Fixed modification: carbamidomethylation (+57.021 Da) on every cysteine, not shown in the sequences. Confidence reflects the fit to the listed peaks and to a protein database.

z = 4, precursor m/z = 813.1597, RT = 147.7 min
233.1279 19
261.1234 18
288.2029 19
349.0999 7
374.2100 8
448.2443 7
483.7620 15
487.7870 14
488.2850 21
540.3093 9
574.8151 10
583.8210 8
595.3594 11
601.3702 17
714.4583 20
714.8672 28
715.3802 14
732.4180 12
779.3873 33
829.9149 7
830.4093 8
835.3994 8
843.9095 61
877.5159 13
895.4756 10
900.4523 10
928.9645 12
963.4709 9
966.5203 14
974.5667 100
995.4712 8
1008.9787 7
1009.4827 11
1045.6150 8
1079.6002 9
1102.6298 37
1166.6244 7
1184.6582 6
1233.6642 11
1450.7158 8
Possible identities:
  LREPVHYALSFDEEIGCMGAPYLLAELR 99%
PTMs: only the fixed ones; Calculated monoisotopic mass: 3248.5998 Da; Share of listed intensity explained: 94%; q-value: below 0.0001; Protein's organism: Cupriavidus metallidurans; Measured neutral mass: 3248.610 Da
Labelled peaks:
233.13,PY-CO internal
261.12,PY internal
288.20,y2
349.10,GCM internal
374.21,PYL internal
448.24,b7++
483.76,b8++
487.79,y8++
488.29,y4
540.31,b9++
574.82,b10-H2O++
583.82,b10++
595.36,b5
601.37,y5
714.46,y6
714.87,b12++
715.38,b6-NH3
732.42,b6
779.39,b13++
835.40,b14-NH3++
843.91,b14++
877.52,y7
895.48,b7
900.45,b15++
928.96,b16++
966.52,b8
974.57,y8
1008.98,b17++
1009.48,b17++ M+1
1045.62,y9
1079.60,b9
1102.63,y10
1166.62,b10
1233.66,y11
1450.72,y13

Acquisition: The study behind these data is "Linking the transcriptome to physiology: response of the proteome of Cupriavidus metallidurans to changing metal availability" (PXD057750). The sample derives from Cupriavidus metallidurans CH34. Experimental condition: medium: Tris-buffered mineral salt medium with sodium gluconate. Peptides were produced with trypsin as the protease. Instrument = Orbitrap Exploris 480; fragmentation = HCD.